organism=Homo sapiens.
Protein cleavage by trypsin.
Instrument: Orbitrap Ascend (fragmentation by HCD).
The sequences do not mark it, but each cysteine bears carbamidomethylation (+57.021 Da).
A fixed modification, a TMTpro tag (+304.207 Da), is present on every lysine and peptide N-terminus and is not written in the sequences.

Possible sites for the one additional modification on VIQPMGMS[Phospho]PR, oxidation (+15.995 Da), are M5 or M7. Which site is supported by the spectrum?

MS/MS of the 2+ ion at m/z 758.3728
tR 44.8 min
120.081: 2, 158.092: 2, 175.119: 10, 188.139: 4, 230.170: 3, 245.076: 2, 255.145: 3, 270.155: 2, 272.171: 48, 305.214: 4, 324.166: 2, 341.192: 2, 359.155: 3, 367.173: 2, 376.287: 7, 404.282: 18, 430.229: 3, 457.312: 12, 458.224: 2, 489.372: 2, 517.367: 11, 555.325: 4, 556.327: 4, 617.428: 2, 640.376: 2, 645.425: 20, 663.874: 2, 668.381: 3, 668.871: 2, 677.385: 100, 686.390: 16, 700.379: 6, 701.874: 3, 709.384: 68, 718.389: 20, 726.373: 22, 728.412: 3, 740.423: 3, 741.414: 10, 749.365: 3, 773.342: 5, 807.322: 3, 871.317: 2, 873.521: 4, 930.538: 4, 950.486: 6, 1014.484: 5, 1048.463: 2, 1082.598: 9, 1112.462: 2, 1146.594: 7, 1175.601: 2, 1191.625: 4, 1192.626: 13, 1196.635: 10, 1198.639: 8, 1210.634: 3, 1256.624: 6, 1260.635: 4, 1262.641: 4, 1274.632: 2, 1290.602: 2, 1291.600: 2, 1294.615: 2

Position of the modification: M7. Written out: VIQPMGM[Oxidation]S[Phospho]PR. Placement on M7 fits b5 at 873.521 and b6 at 930.538; placement on M5 does not.

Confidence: 98%
Matched peaks:
  175.119 y1
  272.171 y2
  871.317 y7
  1112.462 y9
  404.282 b1
  517.367 b2
  645.425 b3
  873.521 b5
  930.538 b6
  158.092 y1-NH3
  255.145 y2-NH3
  341.192 y3-H3PO4
  773.342 y7-H3PO4
  807.322 y7-CH4SO
  1014.484 y9-H3PO4
  1048.463 y9-CH4SO
  1146.594 b8-H3PO4
  376.287 a1
  489.372 a2
  617.428 a3
  709.384 precursor-H3PO4^2
  726.373 precursor-CH4SO^2
  749.365 precursor-H2O^2
  305.214 whole tag